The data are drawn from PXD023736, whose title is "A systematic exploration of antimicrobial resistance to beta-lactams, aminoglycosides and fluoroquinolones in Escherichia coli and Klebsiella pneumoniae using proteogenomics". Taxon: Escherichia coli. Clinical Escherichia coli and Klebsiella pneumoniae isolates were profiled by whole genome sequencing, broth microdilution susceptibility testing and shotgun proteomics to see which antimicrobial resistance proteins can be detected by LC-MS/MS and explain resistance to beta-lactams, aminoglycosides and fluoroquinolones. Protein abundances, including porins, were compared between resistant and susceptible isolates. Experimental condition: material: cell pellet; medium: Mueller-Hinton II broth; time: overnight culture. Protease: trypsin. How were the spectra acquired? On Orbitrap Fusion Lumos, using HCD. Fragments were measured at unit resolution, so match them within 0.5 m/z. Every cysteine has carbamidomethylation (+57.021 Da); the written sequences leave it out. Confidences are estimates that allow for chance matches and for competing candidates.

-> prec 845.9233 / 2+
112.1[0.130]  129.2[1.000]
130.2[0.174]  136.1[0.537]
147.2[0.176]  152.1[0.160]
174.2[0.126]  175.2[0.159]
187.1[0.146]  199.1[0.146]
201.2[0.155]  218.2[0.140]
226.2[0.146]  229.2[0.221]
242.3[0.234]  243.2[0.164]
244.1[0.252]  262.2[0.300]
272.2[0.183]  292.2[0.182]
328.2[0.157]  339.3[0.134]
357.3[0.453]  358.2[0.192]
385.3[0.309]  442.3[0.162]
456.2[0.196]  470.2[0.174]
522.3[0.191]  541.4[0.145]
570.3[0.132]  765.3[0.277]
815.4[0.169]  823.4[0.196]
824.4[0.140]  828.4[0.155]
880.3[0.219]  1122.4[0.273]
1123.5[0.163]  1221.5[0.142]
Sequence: LKDLVNQDGGENW[Trp->Kynurenin]AK
Certainty: fairly high, 85%
Other candidates: nothing close
Modifications: oxidation to kynurenine on W13
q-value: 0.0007
Neutral mass: 1689.832 Da
Stretches of unproven order: L1-K2, N6-Q7, G9-E11, N12-W13
Fragment assignments:
112.1[0.130] [?]  129.2[1.000] [y1-H2O+]
130.2[0.174] [?]  136.1[0.537] [?]
147.2[0.176] [y1+]  152.1[0.160] [?]
174.2[0.126] [?]  175.2[0.159] [?]
187.1[0.146] [?]  199.1[0.146] [?]
201.2[0.155] [y2-NH3+]  218.2[0.140] [y2+]
226.2[0.146] [?]  229.2[0.221] [?]
242.3[0.234] [b2+]  243.2[0.164] [?]
244.1[0.252] [?]  262.2[0.300] [?]
272.2[0.183] [?]  292.2[0.182] [?]
328.2[0.157] [?]  339.3[0.134] [b3-H2O+]
357.3[0.453] [b3+]  358.2[0.192] [?]
385.3[0.309] [?]  442.3[0.162] [a4+]
456.2[0.196] [?]  470.2[0.174] [b4+]
522.3[0.191] [y4+]  541.4[0.145] [a5+]
570.3[0.132] [?]  765.3[0.277] [y7+]
815.4[0.169] [?]  823.4[0.196] [?]
824.4[0.140] [?]  828.4[0.155] [?]
880.3[0.219] [y8+]  1122.4[0.273] [y10+]
1123.5[0.163] [y10+ isotope]  1221.5[0.142] [y11+]